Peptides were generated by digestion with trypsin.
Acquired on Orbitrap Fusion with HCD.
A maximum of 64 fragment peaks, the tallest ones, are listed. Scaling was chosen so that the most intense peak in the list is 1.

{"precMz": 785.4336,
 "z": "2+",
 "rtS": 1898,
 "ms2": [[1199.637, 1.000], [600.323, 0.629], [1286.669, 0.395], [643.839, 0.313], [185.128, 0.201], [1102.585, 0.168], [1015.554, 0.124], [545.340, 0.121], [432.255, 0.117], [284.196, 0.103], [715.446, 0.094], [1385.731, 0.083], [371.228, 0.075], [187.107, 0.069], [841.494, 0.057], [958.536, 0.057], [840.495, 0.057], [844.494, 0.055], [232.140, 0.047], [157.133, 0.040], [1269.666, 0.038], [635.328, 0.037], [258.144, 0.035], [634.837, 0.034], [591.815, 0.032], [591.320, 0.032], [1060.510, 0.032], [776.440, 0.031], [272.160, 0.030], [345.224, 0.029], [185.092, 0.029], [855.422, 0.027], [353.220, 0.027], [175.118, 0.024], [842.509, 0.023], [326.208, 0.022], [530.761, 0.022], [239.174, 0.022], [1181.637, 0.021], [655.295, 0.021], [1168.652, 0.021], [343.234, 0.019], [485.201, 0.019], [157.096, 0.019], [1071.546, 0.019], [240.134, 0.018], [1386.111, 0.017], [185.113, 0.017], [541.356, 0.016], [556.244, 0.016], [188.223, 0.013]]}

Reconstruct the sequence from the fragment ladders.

A precursor at m/z 785.4336 with charge 2+ means a neutral mass of 1568.853 Da.

y ions: C-terminus first, starting mass water plus a proton (19.018):
y1 175.118: +156.100 = R
y2 232.140: +57.022 = G
y3 345.224: +113.084 = L/I
y4 432.255: +87.031 = S
y5 545.340: +113.085 = L/I
y7 715.446: +170.106 = a gap, perhaps A + V, or G + L/I
y8 844.494: +129.048 = E
y9 958.536: +114.042 = N
y10 1015.554: +57.018 = G
y11 1102.585: +87.031 = S
y12 1199.637: +97.052 = P
y13 1286.669: +87.032 = S
y14 1385.731: +99.062 = V
From the last y ion to the intact peptide (MH+): 184.13 = a gap, perhaps A + L/I

For the b series, read from the N-terminus and start from a proton (1.007):
b2 185.128: +184.121 = a gap, perhaps A + L/I
b3 284.196: +99.068 = V
b4 371.228: +87.032 = S
b 855.422: +484.194 = a gap, left open

Reading, N- to C-terminus: {184.121}VSPSGNE{170.106}LSLGR (unresolved stretches are given as masses). Each L may be isoleucine.

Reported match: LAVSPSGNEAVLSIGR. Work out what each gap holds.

Gap 184.121 -> LA (184.121)
Gap 170.106 -> AV (170.106)
The whole peptide comes to 1568.852 Da, against 1568.853 measured.

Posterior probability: 99%
Interpreted peaks:
| m/z | ion |
|---|---|
| 175.118 | y1 +R |
| 232.140 | y2 +G |
| 345.224 | y3 +I |
| 432.255 | y4 +S |
| 545.340 | y5 +L |
| 715.446 | y7 +AV |
| 844.494 | y8 +E |
| 958.536 | y9 +N |
| 1015.554 | y10 +G |
| 1102.585 | y11 +S |
| 1199.637 | y12 +P |
| 600.323 | y12++ |
| 1286.669 | y13 +S |
| 643.839 | y13++ |
| 1385.731 | y14 +V |
| 185.128 | b2 +LA |
| 284.196 | b3 +V |
| 371.228 | b4 +S |
| 855.422 | b9 |
| 1181.637 | y12-H2O |
| 591.320 | y12-H2O++ |
| 591.815 | y12-NH3++ |
| 634.837 | y13-H2O++ |
| 635.328 | y13-NH3++ |
| 353.220 | b4-H2O |
| 157.133 | a2 |
| 343.234 | a4 |
| 157.096 | int. SP-CO |
| 185.092 | int. SP |
| 187.107 | int. VS |
| 240.134 | int. AVS-H2O |
| 258.144 | int. AVS |
| 485.201 | int. PSGNE |